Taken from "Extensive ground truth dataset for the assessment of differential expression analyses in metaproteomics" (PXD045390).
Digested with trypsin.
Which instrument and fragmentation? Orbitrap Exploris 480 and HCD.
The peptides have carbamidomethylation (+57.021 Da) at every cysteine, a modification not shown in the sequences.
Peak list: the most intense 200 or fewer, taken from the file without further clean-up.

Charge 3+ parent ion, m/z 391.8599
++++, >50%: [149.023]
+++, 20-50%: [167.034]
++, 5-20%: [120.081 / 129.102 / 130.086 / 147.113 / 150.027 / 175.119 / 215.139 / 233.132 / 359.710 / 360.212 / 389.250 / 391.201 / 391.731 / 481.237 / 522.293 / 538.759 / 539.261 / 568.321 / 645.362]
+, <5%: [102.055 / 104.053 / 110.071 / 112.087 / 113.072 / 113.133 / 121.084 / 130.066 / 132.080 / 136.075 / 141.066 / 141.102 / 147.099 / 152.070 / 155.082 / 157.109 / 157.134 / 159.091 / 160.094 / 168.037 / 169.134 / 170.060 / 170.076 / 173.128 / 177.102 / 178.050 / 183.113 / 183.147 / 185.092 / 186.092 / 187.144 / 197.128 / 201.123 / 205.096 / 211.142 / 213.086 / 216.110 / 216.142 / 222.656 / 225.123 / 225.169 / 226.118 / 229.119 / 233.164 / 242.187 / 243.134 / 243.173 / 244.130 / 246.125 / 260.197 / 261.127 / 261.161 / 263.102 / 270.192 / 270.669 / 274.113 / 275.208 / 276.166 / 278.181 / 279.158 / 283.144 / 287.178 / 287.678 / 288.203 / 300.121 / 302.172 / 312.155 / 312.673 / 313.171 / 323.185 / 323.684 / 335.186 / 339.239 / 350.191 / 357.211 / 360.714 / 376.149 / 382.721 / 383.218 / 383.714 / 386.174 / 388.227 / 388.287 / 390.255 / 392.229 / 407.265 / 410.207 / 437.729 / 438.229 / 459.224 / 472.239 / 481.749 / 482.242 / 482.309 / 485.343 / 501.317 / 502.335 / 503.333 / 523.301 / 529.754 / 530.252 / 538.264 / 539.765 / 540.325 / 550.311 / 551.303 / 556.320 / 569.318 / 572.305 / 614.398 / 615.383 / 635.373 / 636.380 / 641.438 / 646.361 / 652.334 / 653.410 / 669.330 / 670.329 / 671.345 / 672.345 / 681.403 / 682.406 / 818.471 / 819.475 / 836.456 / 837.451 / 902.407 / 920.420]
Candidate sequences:
#1 PDSWDELRR (confidence 0.90)
Modifications: none | Chemical formula: C50H76N16O17 | Theoretical neutral mass: 1172.5574 Da | Precursor error: +0.4 ppm | Share of listed intensity explained: 12% | Bond coverage: 6 of 8 | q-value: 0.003 | Observed mass: 1172.558 Da | Peptide ends: one end was not made by the enzyme
Marked peaks: Imm-E = 102.055 | Imm-R-NH3 = 112.087 | y1-H2O = 157.109 | Imm-W = 159.091 | Imm-W isotope = 160.094 | y1 = 175.119 | a2 = 185.092 | b2 = 213.086 | y3++ = 222.656 | y4++ = 287.178 | y4++ isotope = 287.678 | b3 = 300.121 | y6++ = 437.729 | y6++ isotope = 438.229 | y7-H2O++ = 472.239 | y8-H2O++ = 529.754 | y8-NH3++ = 530.252 | y8++ = 538.759 | y8++ isotope = 539.261 | y8++ 2nd isotope = 539.765 | y4-NH3 = 556.320 | y5-NH3 = 671.345 | y5-NH3 isotope = 672.345